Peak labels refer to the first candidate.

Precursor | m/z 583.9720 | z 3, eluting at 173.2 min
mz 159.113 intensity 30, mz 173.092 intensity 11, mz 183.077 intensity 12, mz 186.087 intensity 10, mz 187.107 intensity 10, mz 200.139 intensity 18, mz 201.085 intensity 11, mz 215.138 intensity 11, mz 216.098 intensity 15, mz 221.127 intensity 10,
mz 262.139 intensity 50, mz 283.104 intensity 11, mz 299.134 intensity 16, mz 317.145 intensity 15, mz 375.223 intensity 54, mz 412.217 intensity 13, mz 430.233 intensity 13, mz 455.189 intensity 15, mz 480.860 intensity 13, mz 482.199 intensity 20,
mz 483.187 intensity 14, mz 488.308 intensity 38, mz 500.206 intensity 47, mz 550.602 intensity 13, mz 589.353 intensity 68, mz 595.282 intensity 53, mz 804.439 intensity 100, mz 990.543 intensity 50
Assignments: {"y7": 804.439, "y5": 589.353, "y3": 375.223, "b6-H2O": 595.282, "y9": 990.543, "y2": 262.139, "b5": 500.206, "y4": 488.308, "int(SV-CO)": 159.113, "b5-H2O": 482.199, "int(SQT-H2O)": 299.134, "int(SQ)": 216.098, "int(SQT)": 317.145, "b5-NH3": 483.187, "b2-H2O": 183.077, "b2": 201.085, "a2": 173.092, "int(TL)": 215.138, "int(AN)": 186.087, "int(SV)": 187.107}
Suggested sequence: EAANNIFSVSQTLLDK
Estimated confidence: confident, 99%
Modifications: none; Formula: C76H124N20O27; Explained intensity: 86%; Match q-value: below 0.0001; From protein: Protein PilJ (pilJ, P42257); Protein positions: 276-291; Species: Pseudomonas aeruginosa; Stretches of unproven order: E1-A2, A3-N5, I6-F7, S8-V9, S10-Q11, D15-K16

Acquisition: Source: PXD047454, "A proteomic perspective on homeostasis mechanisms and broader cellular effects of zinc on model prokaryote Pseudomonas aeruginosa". Species sampled: Pseudomonas aeruginosa PAO1. Proteomic study of how zinc availability affects Pseudomonas aeruginosa, comparing cultures grown in M9 minimal medium with or without 14.2 µM added Zn2+. Strain MPAO1 and a cntM knockout unable to make the zinc-complexing metabolite pseudopaline were used, with biological triplicates analysed by both DDA and DIA. Sample conditions: material: cells; medium: M9 minimal medium; time: 16 h (mid-log phase). Digestion: trypsin. Spectrometer: Q Exactive.